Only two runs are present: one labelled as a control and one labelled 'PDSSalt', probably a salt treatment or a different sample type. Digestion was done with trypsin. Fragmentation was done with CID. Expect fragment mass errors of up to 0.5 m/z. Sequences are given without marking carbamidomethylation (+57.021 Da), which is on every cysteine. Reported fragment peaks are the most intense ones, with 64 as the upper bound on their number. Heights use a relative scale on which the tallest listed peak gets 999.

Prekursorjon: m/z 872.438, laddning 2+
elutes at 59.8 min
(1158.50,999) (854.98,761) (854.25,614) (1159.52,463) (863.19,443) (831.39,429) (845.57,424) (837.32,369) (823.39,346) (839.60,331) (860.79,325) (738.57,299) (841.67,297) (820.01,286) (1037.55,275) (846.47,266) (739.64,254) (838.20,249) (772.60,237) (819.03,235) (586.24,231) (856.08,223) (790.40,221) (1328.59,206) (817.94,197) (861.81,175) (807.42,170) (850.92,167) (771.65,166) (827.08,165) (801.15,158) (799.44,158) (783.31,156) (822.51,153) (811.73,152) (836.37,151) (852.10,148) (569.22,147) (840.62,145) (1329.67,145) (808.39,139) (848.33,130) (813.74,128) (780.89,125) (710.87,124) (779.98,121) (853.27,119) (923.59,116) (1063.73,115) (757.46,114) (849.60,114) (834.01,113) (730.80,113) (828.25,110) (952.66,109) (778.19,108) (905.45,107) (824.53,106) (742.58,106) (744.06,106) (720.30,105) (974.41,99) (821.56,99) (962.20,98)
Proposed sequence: NAMVGLPGVDGLSTEQR
How sure: probable, 90%
Formula: C72H122N22O26S
Calculated mass: 1742.8621 Da
Intensity explained: 22%
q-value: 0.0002
Neutral mass: 1742.861 Da
Explained peaks:
(1158.50,999)[y11] (854.98,761)[unassigned] (854.25,614)[unassigned] (1159.52,463)[y11 iso1] (863.19,443)[p-H2O++] (831.39,429)[unassigned] (845.57,424)[unassigned] (837.32,369)[unassigned] (823.39,346)[unassigned] (839.60,331)[unassigned] (860.79,325)[unassigned] (738.57,299)[unassigned] (841.67,297)[unassigned] (820.01,286)[unassigned] (1037.55,275)[unassigned] (846.47,266)[unassigned] (739.64,254)[unassigned] (838.20,249)[unassigned] (772.60,237)[unassigned] (819.03,235)[unassigned] (586.24,231)[b6] (856.08,223)[unassigned] (790.40,221)[y7] (1328.59,206)[y13] (817.94,197)[unassigned] (861.81,175)[unassigned] (807.42,170)[unassigned] (850.92,167)[unassigned] (771.65,166)[unassigned] (827.08,165)[unassigned] (801.15,158)[unassigned] (799.44,158)[unassigned] (783.31,156)[unassigned] (822.51,153)[unassigned] (811.73,152)[unassigned] (836.37,151)[unassigned] (852.10,148)[unassigned] (569.22,147)[b6-NH3] (840.62,145)[unassigned] (1329.67,145)[y13 iso1] (808.39,139)[unassigned] (848.33,130)[unassigned] (813.74,128)[unassigned] (780.89,125)[unassigned] (710.87,124)[unassigned] (779.98,121)[y15++] (853.27,119)[unassigned] (923.59,116)[unassigned] (1063.73,115)[unassigned] (757.46,114)[unassigned] (849.60,114)[unassigned] (834.01,113)[unassigned] (730.80,113)[unassigned] (828.25,110)[unassigned] (952.66,109)[unassigned] (778.19,108)[unassigned] (905.45,107)[y8] (824.53,106)[unassigned] (742.58,106)[unassigned] (744.06,106)[unassigned] (720.30,105)[unassigned] (974.41,99)[unassigned] (821.56,99)[unassigned] (962.20,98)[unassigned]